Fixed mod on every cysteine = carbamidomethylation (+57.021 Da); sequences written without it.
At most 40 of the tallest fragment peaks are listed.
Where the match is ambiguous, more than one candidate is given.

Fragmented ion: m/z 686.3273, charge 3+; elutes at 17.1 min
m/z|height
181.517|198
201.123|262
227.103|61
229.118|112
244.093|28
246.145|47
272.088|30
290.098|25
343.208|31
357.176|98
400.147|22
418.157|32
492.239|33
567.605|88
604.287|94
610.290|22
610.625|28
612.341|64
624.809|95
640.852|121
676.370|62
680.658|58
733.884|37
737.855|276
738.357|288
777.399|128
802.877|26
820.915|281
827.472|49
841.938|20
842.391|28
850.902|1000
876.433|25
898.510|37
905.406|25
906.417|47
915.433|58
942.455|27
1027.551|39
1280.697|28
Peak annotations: 343.208 [y3] | 738.357 [y6] | 624.809 [y10^2+] | 737.855 [y12^2+] | 850.902 [y14^2+] | 567.605 [y14^3+] | 610.290 [y15^3+] | 229.118 [b2] | 357.176 [b3] | 906.417 [b8] | 842.391 [y14-NH3^2+] | 201.123 [a2] | 680.658 [parent-NH3^3+] | 227.103 [int(PE)] | 610.625 [y15^3+ iso1]
Candidates, best first:
  DLQPEPEPERQHEEAPR - probable, 90%
Mods: none
Matched intensity: 62%
Species: Chlamydomonas reinhardtii
Measured neutral mass: 2055.960 Da
Residues the ladder does not order: D1-L2, P4-E5, P6-E7, E9-Q11, H12-E14, A15-R17
Probable second peptide in the scan: SSDQSSDAGPVEAGSSKPVPR/3 at m/z 686.66, with 290.098 [b3] | 418.157 [b4] | 827.472 [y8] | 898.510 [y9] | 1027.551 [y10] | 1280.697 [y13]

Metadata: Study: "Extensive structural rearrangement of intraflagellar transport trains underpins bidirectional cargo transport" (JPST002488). This sample is of Chlamydomonas reinhardtii origin. The study determines the structure of retrograde intraflagellar transport trains in Chlamydomonas cilia using cryo-electron tomography and in situ cross-linking mass spectrometry. Cilia from a temperature-sensitive dynein-2 mutant, shifted to the restrictive temperature to enrich retrograde trains, were cross-linked with DSSO during deciliation. Size-exclusion fractions of the digest were analysed by LC-MS in two independent preparations. The sample was digested using trypsin. Instrument | Orbitrap Eclipse.